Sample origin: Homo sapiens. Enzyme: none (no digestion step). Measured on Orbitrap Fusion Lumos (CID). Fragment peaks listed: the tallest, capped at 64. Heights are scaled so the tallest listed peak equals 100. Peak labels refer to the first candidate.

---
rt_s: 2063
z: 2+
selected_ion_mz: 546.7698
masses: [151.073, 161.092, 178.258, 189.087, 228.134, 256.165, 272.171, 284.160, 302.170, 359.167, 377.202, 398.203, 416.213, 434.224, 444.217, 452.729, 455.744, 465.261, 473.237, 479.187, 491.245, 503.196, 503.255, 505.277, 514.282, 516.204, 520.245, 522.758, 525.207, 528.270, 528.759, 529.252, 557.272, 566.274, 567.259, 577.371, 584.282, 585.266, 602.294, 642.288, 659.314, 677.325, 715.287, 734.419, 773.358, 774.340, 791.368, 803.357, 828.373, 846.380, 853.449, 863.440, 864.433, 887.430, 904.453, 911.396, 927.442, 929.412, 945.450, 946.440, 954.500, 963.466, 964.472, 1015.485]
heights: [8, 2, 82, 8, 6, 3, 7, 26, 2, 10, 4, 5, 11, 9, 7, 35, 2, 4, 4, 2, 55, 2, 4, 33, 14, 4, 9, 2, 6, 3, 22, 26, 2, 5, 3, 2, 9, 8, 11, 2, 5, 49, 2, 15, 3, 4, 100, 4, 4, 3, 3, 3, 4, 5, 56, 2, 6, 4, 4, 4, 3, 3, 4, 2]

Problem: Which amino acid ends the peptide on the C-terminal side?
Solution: K (lysine).

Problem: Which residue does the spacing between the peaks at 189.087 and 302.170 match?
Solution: A gap of 113.083 fits leucine or isoleucine (L/I), residue mass 113.084.

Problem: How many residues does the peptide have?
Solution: The peptide is 10 residues long.

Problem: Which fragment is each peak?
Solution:
y3 +TEK	377.202
y4 +G	434.224
y5 +G	491.245
y6 +W	677.325
y7 +N	791.368
y8 +I	904.453
y8^2	452.729
y9^2 +T	503.255
b2 +ST	189.087
b3 +I	302.170
b4 +N	416.213
b5 +W	602.294
b6 +G	659.314
y5-H2O	473.237
y7-H2O	773.358
y7-NH3	774.340
y8-NH3	887.430
y8-NH3^2	444.217
b3-H2O	284.160
b4-H2O	398.203
b5-H2O	584.282
b5-NH3	585.266
b6-NH3	642.288
a2	161.092
internal IN	228.134

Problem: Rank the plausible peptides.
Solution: {"STINWGGTEK": "confident"}
Likely also present: HTM(ox)EFALVK, charge 2, m/z 546.28; its peaks: y5 577.371, b7 846.380, y7 853.449, b8 945.450, y8 954.500